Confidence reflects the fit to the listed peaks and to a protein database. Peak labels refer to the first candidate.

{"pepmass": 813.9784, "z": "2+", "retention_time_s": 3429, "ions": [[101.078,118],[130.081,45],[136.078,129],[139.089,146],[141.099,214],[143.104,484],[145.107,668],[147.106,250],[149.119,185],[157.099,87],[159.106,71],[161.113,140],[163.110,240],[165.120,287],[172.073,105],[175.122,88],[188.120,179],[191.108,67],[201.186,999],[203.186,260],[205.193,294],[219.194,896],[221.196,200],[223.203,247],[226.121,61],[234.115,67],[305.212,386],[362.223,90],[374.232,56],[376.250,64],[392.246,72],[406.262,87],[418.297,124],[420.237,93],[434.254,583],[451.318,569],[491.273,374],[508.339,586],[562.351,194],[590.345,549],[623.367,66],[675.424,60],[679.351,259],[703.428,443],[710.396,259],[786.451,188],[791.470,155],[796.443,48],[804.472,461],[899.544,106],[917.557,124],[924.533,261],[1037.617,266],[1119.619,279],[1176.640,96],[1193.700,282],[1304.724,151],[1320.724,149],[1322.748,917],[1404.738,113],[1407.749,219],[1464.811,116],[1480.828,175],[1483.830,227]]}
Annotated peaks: {"451.318": "y1 +K[iTRAQ8plex]", "508.339": "y2 +G", "623.367": "y3 +D", "710.396": "y4 +S", "924.533": "y6 +TI", "1037.617": "y7 +I", "1193.700": "y9 +GV", "434.254": "b1 +[iTRAQ8plex]-E", "491.273": "b2 +G", "590.345": "b3 +V", "703.428": "b4 +I", "804.472": "b5 +T", "917.557": "b6 +I", "1119.619": "b8 +SD", "1176.640": "b9 +G", "899.544": "b6-H2O", "406.262": "a1", "562.351": "a3", "305.212": "tag ion"}
ID: [iTRAQ8plex]-EGVITISDGK[iTRAQ8plex]
ID confidence: 99%
Elemental formula: C57[13C]14H123N17[15N]2O23; Calculated mass: 1625.9450 Da; Intensity explained: 38%; Measured neutral mass: 1625.942 Da

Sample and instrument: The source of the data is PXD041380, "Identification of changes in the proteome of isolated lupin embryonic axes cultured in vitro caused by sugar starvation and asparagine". The study covers Lupinus albus and Lupinus mutabilis. Axes ground in liquid nitrogen, Tris buffer extraction, TCA/acetone precipitation, FASP digestion, iTRAQ 8plex labelling, pooled, high-pH reversed-phase fractionation (25 fractions), LC-MS/MS on Q Exactive. Conditions of this sample: material: embryonic axes; time: 96 h in vitro culture; medium: Heller medium. The peptides come from proteins digested with trypsin. Instrument: Q Exactive.